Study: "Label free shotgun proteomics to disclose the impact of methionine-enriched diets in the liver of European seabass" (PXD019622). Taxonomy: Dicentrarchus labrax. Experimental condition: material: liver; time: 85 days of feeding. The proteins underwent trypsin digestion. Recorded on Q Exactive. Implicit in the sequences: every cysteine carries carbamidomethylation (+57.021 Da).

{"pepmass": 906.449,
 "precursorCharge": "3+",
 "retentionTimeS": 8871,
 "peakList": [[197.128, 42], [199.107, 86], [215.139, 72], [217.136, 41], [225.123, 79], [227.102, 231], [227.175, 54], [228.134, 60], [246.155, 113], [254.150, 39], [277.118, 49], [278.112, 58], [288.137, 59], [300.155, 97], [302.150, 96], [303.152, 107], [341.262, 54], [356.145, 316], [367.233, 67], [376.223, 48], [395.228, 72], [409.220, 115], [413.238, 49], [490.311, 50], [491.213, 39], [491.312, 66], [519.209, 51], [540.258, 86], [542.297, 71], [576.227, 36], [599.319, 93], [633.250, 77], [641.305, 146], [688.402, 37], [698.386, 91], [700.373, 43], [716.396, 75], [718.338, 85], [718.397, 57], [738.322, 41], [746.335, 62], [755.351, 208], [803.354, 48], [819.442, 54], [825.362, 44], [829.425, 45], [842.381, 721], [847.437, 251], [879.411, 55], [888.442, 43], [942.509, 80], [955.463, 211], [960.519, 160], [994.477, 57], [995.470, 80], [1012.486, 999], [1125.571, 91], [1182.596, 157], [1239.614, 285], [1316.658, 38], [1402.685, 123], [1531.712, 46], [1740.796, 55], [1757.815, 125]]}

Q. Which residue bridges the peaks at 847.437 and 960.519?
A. The residue mass of leucine or isoleucine (L/I) is 113.084, which matches the gap of 113.082.

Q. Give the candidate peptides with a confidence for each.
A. ELGLFGVMIPEEYGGLGLSNTMYAR
Assignment confidence: high, 99%
Competing matches: none found

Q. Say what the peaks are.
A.
199.107  internal-PE-CO
215.139  a2
225.123  b2-H2O
227.102  internal-PE
228.134  internal-GGL
246.155  y2
278.112  internal-YGG
288.137  internal-GVM
300.155  b3
356.145  internal-PEE
395.228  b4-H2O
409.220  y3
413.238  b4
519.209  internal-PEEY
540.258  y4
542.297  b5-H2O
576.227  internal-PEEYG
599.319  b6-H2O
633.250  internal-PEEYGG
641.305  y5
688.402  a7
698.386  b7-H2O
716.396  b7
738.322  y6-NH3
755.351  y6
819.442  a8
825.362  y7-NH3
829.425  b8-H2O
842.381  y7
847.437  b8
879.411  y16^2+
942.509  b9-H2O
955.463  y8
960.519  b9
994.477  y9-H2O
1012.486  y9
1125.571  y10
1182.596  y11
1239.614  y12
1402.685  y13
1531.712  y14
1740.796  y16-NH3
1757.815  y16

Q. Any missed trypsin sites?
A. No.

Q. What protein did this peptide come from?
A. Complex I assembly factor ACAD9, mitochondrial (acad9, A0A8C4E509), residues 120 to 144.